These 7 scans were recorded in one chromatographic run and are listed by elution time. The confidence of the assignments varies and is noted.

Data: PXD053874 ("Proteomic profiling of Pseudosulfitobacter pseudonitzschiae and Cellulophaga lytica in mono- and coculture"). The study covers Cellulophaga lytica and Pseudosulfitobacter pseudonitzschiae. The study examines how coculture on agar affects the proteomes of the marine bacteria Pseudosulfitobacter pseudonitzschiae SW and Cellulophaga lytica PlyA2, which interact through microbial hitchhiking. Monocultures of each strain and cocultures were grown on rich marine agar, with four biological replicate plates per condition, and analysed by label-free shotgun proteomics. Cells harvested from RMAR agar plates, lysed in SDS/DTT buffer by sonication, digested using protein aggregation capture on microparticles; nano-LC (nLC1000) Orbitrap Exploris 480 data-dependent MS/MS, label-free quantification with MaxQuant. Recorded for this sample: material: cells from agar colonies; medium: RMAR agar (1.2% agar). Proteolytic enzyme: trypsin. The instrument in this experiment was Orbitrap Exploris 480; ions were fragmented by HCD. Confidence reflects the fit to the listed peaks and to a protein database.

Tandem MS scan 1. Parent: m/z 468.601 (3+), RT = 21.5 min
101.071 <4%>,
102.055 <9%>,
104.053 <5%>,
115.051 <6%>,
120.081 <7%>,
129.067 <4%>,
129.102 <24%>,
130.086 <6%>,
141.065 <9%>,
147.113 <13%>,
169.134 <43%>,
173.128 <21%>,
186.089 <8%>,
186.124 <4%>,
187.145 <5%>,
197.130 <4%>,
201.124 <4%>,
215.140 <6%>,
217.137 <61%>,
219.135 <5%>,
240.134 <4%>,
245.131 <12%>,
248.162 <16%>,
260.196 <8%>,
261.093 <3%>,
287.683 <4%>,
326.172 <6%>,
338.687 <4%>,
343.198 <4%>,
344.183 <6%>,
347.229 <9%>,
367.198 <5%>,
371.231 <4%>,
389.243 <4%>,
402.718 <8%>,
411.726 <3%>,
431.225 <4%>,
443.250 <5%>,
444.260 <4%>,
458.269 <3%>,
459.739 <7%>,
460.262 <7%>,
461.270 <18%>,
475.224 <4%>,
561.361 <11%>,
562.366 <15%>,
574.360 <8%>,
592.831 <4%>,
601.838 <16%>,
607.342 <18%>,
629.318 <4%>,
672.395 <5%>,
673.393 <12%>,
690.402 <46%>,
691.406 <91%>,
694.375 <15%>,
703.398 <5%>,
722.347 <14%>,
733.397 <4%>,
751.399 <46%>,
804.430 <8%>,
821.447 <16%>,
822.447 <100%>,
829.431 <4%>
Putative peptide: SIKELEELGKEK via the M+1 peak [85%]
Fragment ions: y1 = 147.113; y4 = 461.270; y5 = 574.360; y5(2+) = 287.683; y6 = 703.398; y10(2+) = 601.838; b2 = 201.124; b4 = 458.269; b7 = 829.431; y1-H2O = 129.102; y1-NH3 = 130.086; y6-H2O(2+) = 343.198; y10-H2O(2+) = 592.831; a2 = 173.128; immonium E = 102.055

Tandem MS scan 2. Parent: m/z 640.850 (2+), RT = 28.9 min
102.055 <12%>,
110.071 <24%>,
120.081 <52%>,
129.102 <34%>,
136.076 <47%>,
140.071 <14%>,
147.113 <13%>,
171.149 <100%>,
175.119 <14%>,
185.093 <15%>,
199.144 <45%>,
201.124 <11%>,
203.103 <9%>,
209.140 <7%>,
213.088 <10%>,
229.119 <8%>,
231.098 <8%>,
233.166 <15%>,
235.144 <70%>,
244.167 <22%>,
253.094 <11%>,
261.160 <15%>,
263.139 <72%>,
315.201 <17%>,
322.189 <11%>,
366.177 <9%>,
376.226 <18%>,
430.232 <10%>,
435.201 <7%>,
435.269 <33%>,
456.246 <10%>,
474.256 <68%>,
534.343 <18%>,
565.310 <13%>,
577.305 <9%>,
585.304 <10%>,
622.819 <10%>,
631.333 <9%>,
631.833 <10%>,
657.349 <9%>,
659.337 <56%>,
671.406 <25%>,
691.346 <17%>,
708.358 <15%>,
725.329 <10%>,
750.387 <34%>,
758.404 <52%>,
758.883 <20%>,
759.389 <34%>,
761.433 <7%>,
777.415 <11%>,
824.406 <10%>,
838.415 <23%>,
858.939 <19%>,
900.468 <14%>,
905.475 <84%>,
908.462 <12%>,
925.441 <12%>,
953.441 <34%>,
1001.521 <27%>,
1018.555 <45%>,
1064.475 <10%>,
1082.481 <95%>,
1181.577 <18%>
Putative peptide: VYIFVGQPTEK [99%]
Fragment ions: y1 = 147.113; y4 = 474.256; y6 = 659.337; y7 = 758.404; y8 = 905.475; y9 = 1018.555; b2 = 263.139; b3 = 376.226; y1-H2O = 129.102; y4-H2O = 456.246; y9-NH3 = 1001.521; a2 = 235.144; immonium E = 102.055; immonium F = 120.081; immonium Y = 136.076

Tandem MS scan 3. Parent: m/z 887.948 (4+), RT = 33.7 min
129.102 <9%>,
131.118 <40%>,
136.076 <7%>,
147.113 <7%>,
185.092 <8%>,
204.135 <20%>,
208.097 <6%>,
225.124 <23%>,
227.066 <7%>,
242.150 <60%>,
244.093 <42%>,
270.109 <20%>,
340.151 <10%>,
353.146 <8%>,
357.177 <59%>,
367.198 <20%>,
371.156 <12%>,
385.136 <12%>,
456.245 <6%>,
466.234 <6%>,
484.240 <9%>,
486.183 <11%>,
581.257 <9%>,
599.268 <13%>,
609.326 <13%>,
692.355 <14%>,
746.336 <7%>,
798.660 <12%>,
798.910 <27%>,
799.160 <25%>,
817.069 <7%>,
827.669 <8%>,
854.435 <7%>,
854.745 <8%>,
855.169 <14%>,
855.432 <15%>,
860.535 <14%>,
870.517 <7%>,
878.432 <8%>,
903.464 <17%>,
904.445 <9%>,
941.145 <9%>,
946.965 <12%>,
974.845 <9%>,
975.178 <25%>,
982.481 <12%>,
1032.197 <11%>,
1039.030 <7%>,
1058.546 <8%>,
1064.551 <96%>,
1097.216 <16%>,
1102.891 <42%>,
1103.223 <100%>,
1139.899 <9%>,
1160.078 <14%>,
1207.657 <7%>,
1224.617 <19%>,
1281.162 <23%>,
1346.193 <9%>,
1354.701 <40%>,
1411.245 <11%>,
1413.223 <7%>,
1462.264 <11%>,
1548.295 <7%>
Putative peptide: IQDPGDTIFLENQLAHKEDFIRENDEIYGK via the M+1 peak [90%]
Fragment ions: y1 = 147.113; y2 = 204.135; y3 = 367.198; y5 = 609.326; y11(2+) = 692.355; y14(2+) = 878.432; y15(2+) = 946.965; y16(2+) = 982.481; y17(2+) = 1039.030; y19(2+) = 1160.078; y20(2+) = 1224.617; y21(3+) = 854.435; y22(3+) = 903.464; y23(3+) = 941.145; y24(3+) = 974.845; y28(3+) = 1102.891; b2 = 242.150; b3 = 357.177; y1-H2O = 129.102; b2-NH3 = 225.124; b3-NH3 = 340.151; internal-DPG = 270.109; internal-PGDT = 371.156; internal-DPGD = 385.136; internal-PGDTI = 484.240; immonium Y = 136.076; y24(3+) M+1 = 975.178; y28(3+) M+1 = 1103.223

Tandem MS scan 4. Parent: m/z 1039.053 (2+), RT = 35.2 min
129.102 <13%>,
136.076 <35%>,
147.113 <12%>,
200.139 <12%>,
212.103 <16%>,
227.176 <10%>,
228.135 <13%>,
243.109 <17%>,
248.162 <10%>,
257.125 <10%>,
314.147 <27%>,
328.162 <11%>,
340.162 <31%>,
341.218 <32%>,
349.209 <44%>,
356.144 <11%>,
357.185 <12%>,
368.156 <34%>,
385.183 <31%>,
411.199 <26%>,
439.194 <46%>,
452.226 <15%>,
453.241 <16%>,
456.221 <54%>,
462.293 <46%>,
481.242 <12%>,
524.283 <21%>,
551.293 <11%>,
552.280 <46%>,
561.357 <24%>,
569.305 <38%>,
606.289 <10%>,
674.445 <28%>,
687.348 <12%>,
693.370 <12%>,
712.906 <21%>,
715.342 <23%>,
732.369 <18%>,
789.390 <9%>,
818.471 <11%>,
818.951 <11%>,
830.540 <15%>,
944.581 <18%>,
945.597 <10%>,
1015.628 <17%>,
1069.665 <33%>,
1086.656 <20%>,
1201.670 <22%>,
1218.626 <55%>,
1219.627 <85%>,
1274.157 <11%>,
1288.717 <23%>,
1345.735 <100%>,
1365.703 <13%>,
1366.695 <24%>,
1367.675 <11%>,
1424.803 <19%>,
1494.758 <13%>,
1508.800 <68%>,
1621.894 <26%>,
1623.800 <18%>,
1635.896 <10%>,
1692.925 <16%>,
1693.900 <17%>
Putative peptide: IINIEQFPNNTVQIYNR via the M+1 peak [55%]; alternatively IINIEQ[Deamidated]FPNNTVQIYNR [10%]
Fragment ions for the leading candidate: y3 = 452.226; y5 = 693.370; y10 = 1218.626; y11 = 1365.703; b2 = 227.176; b3 = 341.218; y9-H2O(2+) = 552.280; b12-NH3 = 1366.695; b13-NH3 = 1494.758; immonium Y = 136.076; y10 M+1 = 1219.627

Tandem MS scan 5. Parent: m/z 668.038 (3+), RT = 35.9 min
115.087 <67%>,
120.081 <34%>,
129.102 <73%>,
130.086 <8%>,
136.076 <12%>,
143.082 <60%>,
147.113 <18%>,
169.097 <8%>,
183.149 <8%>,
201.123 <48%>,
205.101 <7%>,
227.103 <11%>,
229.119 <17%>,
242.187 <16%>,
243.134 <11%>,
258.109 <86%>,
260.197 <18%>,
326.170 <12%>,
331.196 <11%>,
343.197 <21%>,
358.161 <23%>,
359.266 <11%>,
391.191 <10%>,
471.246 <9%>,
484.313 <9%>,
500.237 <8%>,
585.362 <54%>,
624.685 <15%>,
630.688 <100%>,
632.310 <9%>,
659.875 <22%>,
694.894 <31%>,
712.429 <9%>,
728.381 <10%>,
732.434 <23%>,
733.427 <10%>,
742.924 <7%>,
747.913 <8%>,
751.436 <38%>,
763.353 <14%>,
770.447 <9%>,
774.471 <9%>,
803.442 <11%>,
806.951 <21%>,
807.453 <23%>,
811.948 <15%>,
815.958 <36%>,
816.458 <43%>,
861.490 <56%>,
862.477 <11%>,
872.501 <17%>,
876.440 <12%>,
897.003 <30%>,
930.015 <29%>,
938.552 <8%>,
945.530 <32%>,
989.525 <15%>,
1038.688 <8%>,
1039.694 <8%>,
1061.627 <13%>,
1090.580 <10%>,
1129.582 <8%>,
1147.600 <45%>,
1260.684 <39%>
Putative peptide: AADIELKLGTQEFPEVLK via the M+1 peak [99%]
Fragment ions: y1 = 147.113; y2 = 260.197; y3 = 359.266; y5 = 585.362; y6 = 732.434; y8 = 989.525; y9 = 1090.580; y10 = 1147.600; y11 = 1260.684; y12(2+) = 694.894; y13(2+) = 751.436; y14(2+) = 815.958; y15(2+) = 872.501; y16(2+) = 930.015; b2 = 143.082; b3 = 258.109; b5 = 500.237; y1-H2O = 129.102; y1-NH3 = 130.086; y2-H2O = 242.187; y10-H2O = 1129.582; y13-NH3(2+) = 742.924; y14-H2O(2+) = 806.951; a2 = 115.087; internal-DI-CO = 201.123; internal-PE = 227.103; internal-DI = 229.119; internal-IE = 243.134; internal-PEV = 326.170; internal-DIE = 358.161; internal-DIEL = 471.246; internal-IELK = 484.313; immonium F = 120.081; y14-H2O(2+) M+1 = 807.453; y14(2+) M+1 = 816.458

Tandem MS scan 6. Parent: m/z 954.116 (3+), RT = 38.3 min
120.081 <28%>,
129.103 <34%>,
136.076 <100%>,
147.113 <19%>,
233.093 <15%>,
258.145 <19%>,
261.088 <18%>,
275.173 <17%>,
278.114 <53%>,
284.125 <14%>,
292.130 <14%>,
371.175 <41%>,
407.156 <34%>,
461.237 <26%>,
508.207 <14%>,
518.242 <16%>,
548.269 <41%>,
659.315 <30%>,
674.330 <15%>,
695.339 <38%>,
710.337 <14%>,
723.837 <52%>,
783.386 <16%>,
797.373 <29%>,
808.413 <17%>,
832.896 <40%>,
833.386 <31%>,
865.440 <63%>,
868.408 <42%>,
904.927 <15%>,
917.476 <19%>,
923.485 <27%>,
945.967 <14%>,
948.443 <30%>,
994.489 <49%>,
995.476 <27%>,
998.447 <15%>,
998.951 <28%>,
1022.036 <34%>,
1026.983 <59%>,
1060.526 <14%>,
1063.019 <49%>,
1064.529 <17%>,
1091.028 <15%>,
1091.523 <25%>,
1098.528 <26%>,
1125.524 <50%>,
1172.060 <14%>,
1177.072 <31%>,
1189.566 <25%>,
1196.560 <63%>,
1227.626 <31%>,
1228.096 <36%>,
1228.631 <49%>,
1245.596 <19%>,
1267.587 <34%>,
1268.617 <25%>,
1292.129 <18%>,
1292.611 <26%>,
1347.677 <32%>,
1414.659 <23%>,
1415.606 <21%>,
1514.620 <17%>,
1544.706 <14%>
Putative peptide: YNETTAKPFHQEFAAMEGLFSGEQK [99%]
Fragment ions: y1 = 147.113; y2 = 275.173; y4 = 461.237; y5 = 548.269; y6 = 695.339; y7 = 808.413; y8 = 865.440; y9 = 994.489; y10 = 1125.524; y11 = 1196.560; y12 = 1267.587; y13 = 1414.659; y16(2+) = 904.927; y18(2+) = 1026.983; y19(2+) = 1091.028; y21(2+) = 1177.072; y23(2+) = 1292.129; b2 = 278.114; b3 = 407.156; b4 = 508.207; b10 = 1189.566; b11(2+) = 659.315; b12(2+) = 723.837; b13(2+) = 797.373; b14(2+) = 832.896; b15(2+) = 868.408; b17(2+) = 998.447; y1-H2O = 129.103; y2-NH3 = 258.145; b2-NH3 = 261.088; b9-NH3(2+) = 518.242; parent-NH3(3+) = 948.443; internal-FSG = 292.130; immonium F = 120.081; immonium Y = 136.076; b17(2+) M+1 = 998.951; y19(2+) M+1 = 1091.523

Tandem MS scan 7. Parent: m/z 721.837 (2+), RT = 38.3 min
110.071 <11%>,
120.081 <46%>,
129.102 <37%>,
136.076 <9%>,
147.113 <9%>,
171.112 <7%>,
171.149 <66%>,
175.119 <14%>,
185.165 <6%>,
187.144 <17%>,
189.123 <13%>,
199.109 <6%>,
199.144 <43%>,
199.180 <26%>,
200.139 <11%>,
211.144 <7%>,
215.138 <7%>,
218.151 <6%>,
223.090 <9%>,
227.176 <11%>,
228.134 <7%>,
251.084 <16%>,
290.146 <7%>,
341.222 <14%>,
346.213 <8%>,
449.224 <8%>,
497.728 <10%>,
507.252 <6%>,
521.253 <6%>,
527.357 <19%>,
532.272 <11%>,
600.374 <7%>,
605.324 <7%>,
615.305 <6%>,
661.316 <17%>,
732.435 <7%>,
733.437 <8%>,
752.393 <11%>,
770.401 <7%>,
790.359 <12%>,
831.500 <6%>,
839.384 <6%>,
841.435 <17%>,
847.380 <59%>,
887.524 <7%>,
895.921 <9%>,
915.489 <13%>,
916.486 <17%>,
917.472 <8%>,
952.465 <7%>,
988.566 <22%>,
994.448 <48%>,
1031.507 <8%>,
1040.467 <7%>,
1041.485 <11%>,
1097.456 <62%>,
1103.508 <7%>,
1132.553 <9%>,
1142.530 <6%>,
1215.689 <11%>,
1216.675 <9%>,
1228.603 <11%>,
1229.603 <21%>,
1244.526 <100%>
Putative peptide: VVFCFGEELEDR [90%]
Fragment ions: y1 = 175.119; y2 = 290.146; y4 = 532.272; y5 = 661.316; y6 = 790.359; y7 = 847.380; y8 = 994.448; y8(2+) = 497.728; y9 = 1097.456; y10 = 1244.526; b2 = 199.144; b3 = 346.213; b4 = 449.224; a2 = 171.149; internal-FC-CO = 223.090; internal-FC = 251.084; immonium F = 120.081